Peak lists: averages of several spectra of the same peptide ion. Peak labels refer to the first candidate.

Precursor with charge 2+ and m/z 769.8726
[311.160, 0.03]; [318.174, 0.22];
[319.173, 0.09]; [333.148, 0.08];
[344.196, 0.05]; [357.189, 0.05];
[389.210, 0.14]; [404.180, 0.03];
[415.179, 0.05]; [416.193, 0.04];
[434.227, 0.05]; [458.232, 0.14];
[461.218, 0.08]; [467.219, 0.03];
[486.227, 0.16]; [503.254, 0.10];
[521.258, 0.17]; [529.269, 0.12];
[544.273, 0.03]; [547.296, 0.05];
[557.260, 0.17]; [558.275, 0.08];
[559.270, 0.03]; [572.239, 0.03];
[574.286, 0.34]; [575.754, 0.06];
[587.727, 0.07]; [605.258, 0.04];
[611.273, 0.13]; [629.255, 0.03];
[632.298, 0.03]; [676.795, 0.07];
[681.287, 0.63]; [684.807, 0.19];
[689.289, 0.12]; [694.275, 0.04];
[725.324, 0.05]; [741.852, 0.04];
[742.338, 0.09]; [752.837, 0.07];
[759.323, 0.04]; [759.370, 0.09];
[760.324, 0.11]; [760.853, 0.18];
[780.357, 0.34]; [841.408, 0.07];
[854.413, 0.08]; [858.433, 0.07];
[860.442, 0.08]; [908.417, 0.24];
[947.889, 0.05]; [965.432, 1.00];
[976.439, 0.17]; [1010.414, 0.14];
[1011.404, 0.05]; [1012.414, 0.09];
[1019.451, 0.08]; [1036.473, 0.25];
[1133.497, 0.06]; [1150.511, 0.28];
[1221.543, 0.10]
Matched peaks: 434.227: y_4, 521.258: y_5 +S, 681.287: y_6 +C[Carbamidomethyl], 780.357: y_7 +V, 908.417: y_8 +Q, 965.432: y_9 +G, 1036.473: y_10 +A, 1150.511: y_11 +N, 575.754: y_11++, 1221.543: y_12 +A, 611.273: y_12++, 684.807: y_13++ +F, 318.174: b_3 +GIF, 389.210: b_4 +A, 503.254: b_5 +N, 574.286: b_6 +A, 759.370: b_8 +GQ, 858.433: b_9 +V, 1019.451: y_10-NH3, 1133.497: y_11-NH3, 486.227: b_5-NH3, 557.260: b_6-NH3, 742.338: b_8-NH3, 841.408: b_9-NH3, 760.853: precursor-H2O++, 333.148: internal FAN, 404.180: internal FANA, 319.173: b_3 13C
Candidates, best first:
  GIFANAGQVC[Carbamidomethyl]SATSR: firm
Chemical formula: C63H103N21O22S | Share of listed intensity explained: 71% | Backbone bonds with an ion: 10 of 14 | Protein match: Aminoaldehyde dehydrogenase 2 (AMADH2, C6KEM4) | Protein positions: 288-302 | Protein's organism: Zea mays | Order not fixed by the main ion series: G1-I2, A12-R15

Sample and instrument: Sample: Zea mays. Fragmentation = CID.